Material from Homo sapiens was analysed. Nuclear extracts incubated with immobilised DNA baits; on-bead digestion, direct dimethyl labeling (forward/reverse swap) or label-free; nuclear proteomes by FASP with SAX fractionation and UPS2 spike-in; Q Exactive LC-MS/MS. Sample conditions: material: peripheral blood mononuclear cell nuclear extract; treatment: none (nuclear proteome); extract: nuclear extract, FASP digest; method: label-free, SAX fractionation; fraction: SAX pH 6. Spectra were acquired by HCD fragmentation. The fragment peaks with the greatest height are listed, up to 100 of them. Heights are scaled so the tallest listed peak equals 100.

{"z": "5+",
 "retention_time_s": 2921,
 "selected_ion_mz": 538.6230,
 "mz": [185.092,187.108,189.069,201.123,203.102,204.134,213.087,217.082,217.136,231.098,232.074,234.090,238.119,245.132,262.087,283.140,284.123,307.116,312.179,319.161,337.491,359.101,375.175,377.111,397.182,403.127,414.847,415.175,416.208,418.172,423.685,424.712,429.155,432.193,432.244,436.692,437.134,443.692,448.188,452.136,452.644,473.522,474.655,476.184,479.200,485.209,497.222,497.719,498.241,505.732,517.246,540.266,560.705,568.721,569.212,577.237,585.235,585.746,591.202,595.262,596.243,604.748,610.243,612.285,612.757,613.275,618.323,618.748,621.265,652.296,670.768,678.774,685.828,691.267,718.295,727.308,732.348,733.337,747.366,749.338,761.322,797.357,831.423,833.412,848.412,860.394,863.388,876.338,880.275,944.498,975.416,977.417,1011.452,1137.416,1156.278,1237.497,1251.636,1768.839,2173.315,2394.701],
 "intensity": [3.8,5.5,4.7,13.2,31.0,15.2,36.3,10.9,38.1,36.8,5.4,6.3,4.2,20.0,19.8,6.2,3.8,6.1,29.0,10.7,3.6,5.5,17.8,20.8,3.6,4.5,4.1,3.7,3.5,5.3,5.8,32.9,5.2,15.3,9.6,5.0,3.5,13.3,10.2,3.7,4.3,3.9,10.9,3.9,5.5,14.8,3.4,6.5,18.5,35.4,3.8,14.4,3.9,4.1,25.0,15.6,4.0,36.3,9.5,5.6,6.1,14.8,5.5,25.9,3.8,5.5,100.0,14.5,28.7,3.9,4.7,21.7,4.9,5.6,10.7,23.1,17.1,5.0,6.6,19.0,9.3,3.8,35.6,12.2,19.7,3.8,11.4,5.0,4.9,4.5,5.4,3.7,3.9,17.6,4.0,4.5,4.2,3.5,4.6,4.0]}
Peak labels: 312.179 -> y2 +HR | 498.241 -> y4 +GE | 612.285 -> y5 +N | 749.338 -> y6 +H | 375.175 -> y6 2+ | 863.388 -> y7 +N | 432.193 -> y7 2+ | 505.732 -> y8 2+ +F | 337.491 -> y8 3+ | 585.746 -> y9 2+ +C(+57.02) | 621.265 -> y10 2+ +A | 678.774 -> y11 2+ +D | 727.308 -> y12 2+ +P | 485.209 -> y12 3+ | 262.087 -> b2 +C(+57.02)T | 377.111 -> b3 +D | 476.184 -> b4 +V | 591.202 -> b5 +D | 880.275 -> b7 +EC(+57.02) | 1137.416 -> b9 +KE | 569.212 -> b9 2+ | 618.748 -> b10 2+ +V | 595.262 -> y5-NH3 | 423.685 -> y7-NH3 2+ | 497.222 -> y8-NH3 2+ | 577.237 -> y9-NH3 2+ | 612.757 -> y10-NH3 2+ | 718.295 -> y12-H2O 2+ | 359.101 -> b3-H2O | 560.705 -> b9-NH3 2+ | 610.243 -> b10-NH3 2+ | 234.090 -> a2 | 448.188 -> a4 | 185.092 -> internal PD-CO | 213.087 -> internal PD | 217.082 -> internal TD | 232.074 -> internal AC(+57.02) | 284.123 -> internal PDA | 418.172 -> internal EC(+57.02)K | 517.246 -> internal C(+57.02)KEV
Proposed sequence: C(+57.02)TDVDEC(+57.02)KEVPDAC(+57.02)FNHNGEHR (0.99)
PTMs: carbamidomethylation on C1, carbamidomethylation on C7 and carbamidomethylation on C14
Molecular formula: C107H161N35O41S3
Theoretical neutral mass: 2688.0751 Da
Mass error: +1.3 ppm
Explained intensity: 47%
Backbone bonds with an ion: 16 of 21
Protein match: Thrombospondin-1 (THBS1, P07996)
Position in protein: 586-607
Taxon: Homo sapiens
Residues the ladder does not order: C1-T2, E6-C7, K8-E9, G19-E20, H21-R22